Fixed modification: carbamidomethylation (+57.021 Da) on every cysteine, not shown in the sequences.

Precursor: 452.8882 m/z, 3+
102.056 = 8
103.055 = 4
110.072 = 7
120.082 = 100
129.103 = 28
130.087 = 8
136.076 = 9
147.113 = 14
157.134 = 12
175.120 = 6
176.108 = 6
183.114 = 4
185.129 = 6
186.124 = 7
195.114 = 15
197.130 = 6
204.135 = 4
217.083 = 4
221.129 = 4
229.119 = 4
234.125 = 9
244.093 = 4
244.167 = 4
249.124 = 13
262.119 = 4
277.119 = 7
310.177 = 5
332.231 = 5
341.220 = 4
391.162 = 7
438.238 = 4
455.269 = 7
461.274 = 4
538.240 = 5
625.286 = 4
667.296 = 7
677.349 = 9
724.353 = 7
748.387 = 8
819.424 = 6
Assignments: 147.113: y(1)+, 332.231: y(3)+, 461.274: y(4)+, 677.349: y(6)+, 748.387: y(7)+, 819.424: y(8)+, 277.119: b(2)+, 391.162: b(3)+, 129.103: y(1)-H2O+, 130.087: y(1)-NH3+, 249.124: a(2)+, 186.124: internal GK, 217.083: internal SE, 234.125: internal NF-CO, 244.093: internal EN, 262.119: internal NF, 102.056: imm E, 120.082: imm F
Proposed sequence: FENFAASEEGKK
Conf.: very strong
PTMs: none | Chemical formula: C60H89N15O21 | Calculated mass: 1355.6357 Da | Precursor mass error: +5.2 ppm | Intensity explained: 65% | Bond coverage: 8 of 11 | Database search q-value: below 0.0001 | From protein: Phospholipase (PLD1, A0A1D8PF62) | Protein's organism: Candida albicans | Observed mass: 1355.643 Da | Order not fixed by the main ion series: F1-E2, S7-E8, G10-K11

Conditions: The origin of the sample is Candida albicans. Recorded for this sample: material: isolated mitochondria; extract: FASP trypsin digest. Digestion protease: trypsin. The fragmentation method was HCD, and the measurements were made on LTQ Orbitrap Elite.